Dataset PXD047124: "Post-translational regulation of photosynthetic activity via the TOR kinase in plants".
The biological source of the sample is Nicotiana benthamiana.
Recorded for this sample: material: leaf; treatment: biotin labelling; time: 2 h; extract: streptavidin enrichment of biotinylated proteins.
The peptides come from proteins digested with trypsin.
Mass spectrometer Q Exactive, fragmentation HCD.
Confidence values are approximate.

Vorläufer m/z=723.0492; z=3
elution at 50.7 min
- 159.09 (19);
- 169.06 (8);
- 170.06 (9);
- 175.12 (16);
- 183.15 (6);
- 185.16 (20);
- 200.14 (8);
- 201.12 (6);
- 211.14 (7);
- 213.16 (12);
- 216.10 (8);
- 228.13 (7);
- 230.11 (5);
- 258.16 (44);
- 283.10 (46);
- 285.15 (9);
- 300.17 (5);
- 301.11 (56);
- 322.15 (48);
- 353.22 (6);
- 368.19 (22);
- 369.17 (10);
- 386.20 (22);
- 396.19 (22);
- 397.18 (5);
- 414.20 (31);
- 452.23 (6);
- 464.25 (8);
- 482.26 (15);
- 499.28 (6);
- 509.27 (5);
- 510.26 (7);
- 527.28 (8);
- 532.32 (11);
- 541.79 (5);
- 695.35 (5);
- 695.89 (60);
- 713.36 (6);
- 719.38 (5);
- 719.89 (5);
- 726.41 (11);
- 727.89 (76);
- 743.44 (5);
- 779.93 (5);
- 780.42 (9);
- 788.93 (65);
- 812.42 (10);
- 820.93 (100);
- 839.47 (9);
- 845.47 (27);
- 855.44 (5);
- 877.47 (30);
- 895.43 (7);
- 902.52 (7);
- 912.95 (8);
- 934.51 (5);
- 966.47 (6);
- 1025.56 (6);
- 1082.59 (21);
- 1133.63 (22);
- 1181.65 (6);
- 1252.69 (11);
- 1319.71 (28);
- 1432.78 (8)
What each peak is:
  159.09 immonium W
  169.06 b2-H2O
  175.12 y1
  183.15 internal PL-CO
  200.14 internal NL-CO
  211.14 internal PL
  228.13 internal NL
  258.16 y2-CH4SO
  283.10 b3-H2O
  285.15 internal GNL
  300.17 internal IW
  301.11 b3
  322.15 y2
  386.20 y6-H2O++
  396.19 b4-H2O
  414.20 b4
  452.23 y7++
  499.28 a5
  509.27 b5-H2O
  510.26 b5-NH3
  527.28 b5
  695.35 b6-H2O
  695.89 y12-CH4SO++
  713.36 b6
  719.38 y12-NH3++
  727.89 y12++
  788.93 y13-CH4SO++
  812.42 y13-NH3++
  820.93 y13++
  845.47 y14-CH4SO++
  877.47 y14++
Plausible peptides:
1. EGNLIWPLLLDNVRPDM(ox)R 0.90
Modified residues: oxidation on M17
Elemental formula: C96H155N27O28S
Calculated mass: 2166.1256 Da
Intensity explained: 70%
Bond coverage: 7 of 17
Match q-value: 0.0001
Residues the ladder does not order: E1-N3, P7-D11, N12-D16
Looks chimeric with: AGSMDNGDGIAVGWLGHPIFR, 3+, precursor 724.02. Ions: b3 216.10, y4 532.32, y6 726.41, y9 1082.59, y10 1181.65, y11 1252.69